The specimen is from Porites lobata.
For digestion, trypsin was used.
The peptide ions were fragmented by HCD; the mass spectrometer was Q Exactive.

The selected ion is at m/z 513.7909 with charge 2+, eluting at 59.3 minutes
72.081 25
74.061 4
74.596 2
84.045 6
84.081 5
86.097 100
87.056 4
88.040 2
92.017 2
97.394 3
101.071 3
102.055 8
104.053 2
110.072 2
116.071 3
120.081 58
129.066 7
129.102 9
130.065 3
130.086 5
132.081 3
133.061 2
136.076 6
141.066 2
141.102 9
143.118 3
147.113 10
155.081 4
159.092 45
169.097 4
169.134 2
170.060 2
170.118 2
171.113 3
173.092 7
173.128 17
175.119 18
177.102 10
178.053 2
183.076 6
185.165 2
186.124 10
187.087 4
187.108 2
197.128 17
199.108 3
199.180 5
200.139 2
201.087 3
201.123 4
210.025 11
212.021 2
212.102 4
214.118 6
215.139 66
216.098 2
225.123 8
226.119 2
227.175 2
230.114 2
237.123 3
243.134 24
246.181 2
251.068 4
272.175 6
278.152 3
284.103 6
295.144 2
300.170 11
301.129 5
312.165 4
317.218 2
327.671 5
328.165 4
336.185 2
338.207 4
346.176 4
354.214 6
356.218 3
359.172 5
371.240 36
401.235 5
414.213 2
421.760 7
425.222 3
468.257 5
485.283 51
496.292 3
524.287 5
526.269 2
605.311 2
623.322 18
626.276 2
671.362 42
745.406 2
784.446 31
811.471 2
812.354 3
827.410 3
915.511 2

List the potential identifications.
EILWNPVR
Reliability: confident, 99%

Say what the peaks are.
y1 = 175.119 | y3 = 371.240 | y4 = 485.283 | y5 = 671.362 | y5++ = 336.185 | y6 = 784.446 | b2 = 243.134 | b3 = 356.218 | y3-NH3 = 354.214 | y4-NH3 = 468.257 | y5-NH3++ = 327.671 | b2-H2O = 225.123 | b3-H2O = 338.207 | b4-H2O = 524.287 | a1 = 102.055 | a2 = 215.139 | PV-CO internal = 169.134 | PV internal = 197.128 | IL-CO internal = 199.180 | NP internal = 212.102 | IL internal = 227.175 | LW-CO internal = 272.175 | LW internal = 300.170 | WN internal = 301.129 | LWN internal = 414.213 | imm(V) = 72.081 | imm(E-H2O) = 84.045 | imm(L/I) = 86.097 | imm(N) = 87.056 | imm(W) = 159.092

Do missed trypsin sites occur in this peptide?
Zero.

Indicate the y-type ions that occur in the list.
y1, y3, y4, y5 and y6.

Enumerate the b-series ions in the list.
b2 and b3.

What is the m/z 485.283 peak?
The peak at m/z 485.283 comes from y4, that is, the last 4 residues (NPVR), charge 1+.